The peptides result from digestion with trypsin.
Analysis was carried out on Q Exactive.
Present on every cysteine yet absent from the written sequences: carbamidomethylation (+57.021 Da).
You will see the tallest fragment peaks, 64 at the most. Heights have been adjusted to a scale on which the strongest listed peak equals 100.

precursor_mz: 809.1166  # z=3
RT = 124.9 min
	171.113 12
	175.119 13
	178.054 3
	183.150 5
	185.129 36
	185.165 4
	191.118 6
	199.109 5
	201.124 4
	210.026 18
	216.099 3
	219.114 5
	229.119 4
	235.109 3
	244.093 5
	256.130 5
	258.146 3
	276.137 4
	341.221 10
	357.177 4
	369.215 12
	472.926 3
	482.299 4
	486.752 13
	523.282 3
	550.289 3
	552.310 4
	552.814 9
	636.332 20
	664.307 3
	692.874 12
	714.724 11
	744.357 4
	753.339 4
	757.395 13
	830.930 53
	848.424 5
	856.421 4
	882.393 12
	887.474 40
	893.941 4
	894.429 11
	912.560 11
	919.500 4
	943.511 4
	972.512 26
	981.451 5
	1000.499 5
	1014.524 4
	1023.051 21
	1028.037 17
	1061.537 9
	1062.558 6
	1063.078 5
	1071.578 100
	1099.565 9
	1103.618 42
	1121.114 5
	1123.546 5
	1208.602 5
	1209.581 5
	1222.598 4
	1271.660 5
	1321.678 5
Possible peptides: {"ALVPTGLIFEIPEGFEGQVRPR": "99%"}
Mods: none
Mass error: +4.7 ppm
Share of listed intensity explained: 54%
Neutral mass: 2424.328 Da
Peak annotations: 171.113: internal GL, 175.119: y1, 185.129: b2, 199.109: internal PT, 256.130: internal PTG, 369.215: internal PTGL, 482.299: b5, 523.282: y9++, 636.332: y11++, 692.874: y12++, 714.724: y19+++, 757.395: y13++, 830.930: y14++, 887.474: y15++, 912.560: b9, 1023.051: y18++, 1071.578: y19++, 1121.114: y20++, 1271.660: y11